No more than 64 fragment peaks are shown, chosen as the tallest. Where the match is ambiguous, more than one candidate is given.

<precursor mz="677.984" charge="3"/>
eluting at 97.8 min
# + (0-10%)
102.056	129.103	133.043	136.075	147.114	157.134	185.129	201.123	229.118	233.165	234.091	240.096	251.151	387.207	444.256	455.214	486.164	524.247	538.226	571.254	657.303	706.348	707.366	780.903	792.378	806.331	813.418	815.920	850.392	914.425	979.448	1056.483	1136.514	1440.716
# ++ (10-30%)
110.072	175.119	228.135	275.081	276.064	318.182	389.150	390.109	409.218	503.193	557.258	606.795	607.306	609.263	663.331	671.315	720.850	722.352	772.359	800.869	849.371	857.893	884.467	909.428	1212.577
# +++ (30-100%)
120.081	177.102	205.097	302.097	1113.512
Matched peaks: imm. H = 110.072 | imm. F = 120.081 | imm. C(cam) = 133.043 | imm. Y = 136.075 | y1 = 175.119 | a2 = 177.102 | internal-DL-CO = 201.123 | b2 = 205.097 | internal-LN = 228.135 | internal-DL = 229.118 | internal-NC[Carbamidomethyl] = 275.081 | internal-C[Carbamidomethyl]D = 276.064 | b3 = 318.182 | internal-C[Carbamidomethyl]DL = 389.150 | internal-NC[Carbamidomethyl]D = 390.109 | y3 = 409.218 | y7++ = 455.214 | internal-LNC[Carbamidomethyl]D = 503.193 | y4 = 524.247 | y9++ = 557.258 | y10++ = 606.795 | y11++ = 663.331 | y5 = 671.315 | y12++ = 720.850 | y6 = 772.359 | y13++ = 800.869 | y14-NH3++ = 849.371 | y14++ = 857.893 | y7 = 909.428 | y15++ = 914.425 | y16-NH3++ = 979.448 | y8 = 1056.483 | y9 = 1113.512 | y10 = 1212.577 | y12 = 1440.716
Ranking:
  GFLNC[Carbamidomethyl]DLVGFHTFDYAR - 99%
Modifications: carbamidomethylation on C5 | Molecular formula: C93H130N24O26S | Matched intensity: 80% | Cleavages seen: 14 of 16 | Precursor neutral mass: 2030.930 Da

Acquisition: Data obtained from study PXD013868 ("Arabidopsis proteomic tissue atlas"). organism=Arabidopsis thaliana. Experimental condition: strain: Columbia-0; genotype: wild type. Digestion enzyme: trypsin. Instrument used: Q Exactive HF. Fragmentation used: HCD.